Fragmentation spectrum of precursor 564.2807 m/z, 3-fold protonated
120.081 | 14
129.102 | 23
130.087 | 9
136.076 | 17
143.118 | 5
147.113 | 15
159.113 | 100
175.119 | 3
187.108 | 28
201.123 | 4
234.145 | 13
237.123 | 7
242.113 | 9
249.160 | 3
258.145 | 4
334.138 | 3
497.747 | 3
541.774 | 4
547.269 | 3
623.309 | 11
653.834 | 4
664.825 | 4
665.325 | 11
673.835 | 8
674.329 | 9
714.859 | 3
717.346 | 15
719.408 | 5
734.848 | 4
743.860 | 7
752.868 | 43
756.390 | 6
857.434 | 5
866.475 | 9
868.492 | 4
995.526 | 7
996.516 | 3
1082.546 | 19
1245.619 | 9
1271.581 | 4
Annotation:
m/z 120.081: imm. F
m/z 129.102: y1-H2O
m/z 130.087: y1-NH3
m/z 136.076: imm. Y
m/z 147.113: y1
m/z 159.113: a2
m/z 187.108: b2
m/z 201.123: LS internal
m/z 234.145: y2
m/z 258.145: b3
m/z 541.774: y9++
m/z 623.309: y10++
m/z 664.825: y11-H2O++
m/z 665.325: y11-NH3++
m/z 673.835: y11++
m/z 717.346: y12++
m/z 719.408: y6
m/z 743.860: y13-H2O++
m/z 752.868: y13++
m/z 866.475: y7
m/z 995.526: y8
m/z 1082.546: y9
m/z 1245.619: y10
Suggested sequence: SVASTYSEFSRELSK
Match confidence: 99%
Alternatives: -
Modified residues: none | Calculated monoisotopic mass: 1689.8210 Da | Mass error: -0.4 ppm | Intensity explained: 83% | Bonds covered: 10 of 14 | Source protein: Protein regulator of cytokinesis 1 (Prc1, Q99K43) | Species: Mus musculus

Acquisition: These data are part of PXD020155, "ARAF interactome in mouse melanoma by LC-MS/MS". The biological source of the sample is Mus musculus. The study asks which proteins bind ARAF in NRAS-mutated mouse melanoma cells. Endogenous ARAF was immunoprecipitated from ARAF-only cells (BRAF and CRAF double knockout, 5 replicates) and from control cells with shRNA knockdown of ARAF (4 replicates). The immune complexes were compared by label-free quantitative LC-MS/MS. The peptides come from proteins digested with trypsin. Peptides were fragmented with HCD and the spectra were recorded on Q Exactive HF-X.